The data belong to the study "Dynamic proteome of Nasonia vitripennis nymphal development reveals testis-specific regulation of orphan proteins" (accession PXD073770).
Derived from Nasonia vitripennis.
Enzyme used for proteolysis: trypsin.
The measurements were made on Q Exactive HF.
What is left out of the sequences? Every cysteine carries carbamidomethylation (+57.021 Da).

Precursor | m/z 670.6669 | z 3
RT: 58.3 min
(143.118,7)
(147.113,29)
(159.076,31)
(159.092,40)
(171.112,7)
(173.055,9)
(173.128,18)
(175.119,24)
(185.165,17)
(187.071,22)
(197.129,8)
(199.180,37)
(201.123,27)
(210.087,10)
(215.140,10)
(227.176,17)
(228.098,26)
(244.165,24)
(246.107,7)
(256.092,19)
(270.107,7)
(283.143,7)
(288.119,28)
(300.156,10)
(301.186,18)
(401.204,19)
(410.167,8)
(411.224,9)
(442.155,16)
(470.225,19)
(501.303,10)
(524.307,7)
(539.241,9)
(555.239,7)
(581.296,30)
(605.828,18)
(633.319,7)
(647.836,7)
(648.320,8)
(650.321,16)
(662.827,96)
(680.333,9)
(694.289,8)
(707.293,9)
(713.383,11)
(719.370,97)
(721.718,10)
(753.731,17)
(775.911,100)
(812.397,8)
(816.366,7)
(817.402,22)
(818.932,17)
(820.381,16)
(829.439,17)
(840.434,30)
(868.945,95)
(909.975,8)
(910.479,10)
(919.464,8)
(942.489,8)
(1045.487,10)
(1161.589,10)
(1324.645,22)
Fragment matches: 147.113 -> y1; 244.165 -> y2; 301.186 -> y3; 501.303 -> y5; 713.383 -> y7; 1161.589 -> y10; 581.296 -> y10 2+; 1324.645 -> y11; 662.827 -> y11 2+; 719.370 -> y12 2+; 775.911 -> y13 2+; 840.434 -> y14 2+; 868.945 -> y15 2+; 919.464 -> y16 2+; 173.055 -> b2; 300.156 -> y6-NH3 2+; 256.092 -> b3-H2O; 442.155 -> b5-H2O; 555.239 -> b6-H2O; 246.107 -> a3; 159.076 -> int(GT); 173.128 -> int(VT-CO); 187.071 -> int(GE); 199.180 -> int(LI-CO); 201.123 -> int(VT); 227.176 -> int(LI); 270.107 -> int(TGE-H2O); 288.119 -> int(TGE); 401.204 -> int(TGEL); 470.225 -> int(PDVTG)
First choice: DGTGELIYYERPDVTGPK
Certainty: 99%
Next best: nothing close
Mods: none
Formula: C89H136N22O31
Cleavages seen: 12 of 17
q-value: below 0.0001
Source protein: CYTH domain-containing protein (100113687, A0A7M7G1D1)
Location: 58-75
Protein's organism: Nasonia vitripennis
Observed mass: 2008.979 Da
Stretches of unproven order: D1-G2, Y9-R11, P12-D13, V14-T15